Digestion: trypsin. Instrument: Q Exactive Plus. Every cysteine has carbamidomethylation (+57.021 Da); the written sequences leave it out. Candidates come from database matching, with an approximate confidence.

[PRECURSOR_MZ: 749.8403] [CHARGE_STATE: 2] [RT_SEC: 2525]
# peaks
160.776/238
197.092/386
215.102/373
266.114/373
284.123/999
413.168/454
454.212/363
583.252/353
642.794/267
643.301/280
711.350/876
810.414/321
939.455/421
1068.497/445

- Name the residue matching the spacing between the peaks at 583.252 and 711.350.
  The distance between the peaks is 128.098, which fits the residue mass of lysine (K), 128.095.

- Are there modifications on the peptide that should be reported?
  Yes. Present: acetylation on the N-terminus.

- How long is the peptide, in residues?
  Peptide length = 12 residues.

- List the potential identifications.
  - (+42.01)-ATSEEEVKECFK, 99%

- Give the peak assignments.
  b2-H2O 197.092; b2 215.102; b3-H2O 284.123; b4-H2O 413.168; y3 454.212; y4 583.252; y10++ 642.794; y10++ iso1 643.301; y5 711.350; y6 810.414; y7 939.455; y8 1068.497

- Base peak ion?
  The ion observed at m/z 284.123 is b3-H2O. It represents the first 3 residues (ATS), charge 1+ after loss of water.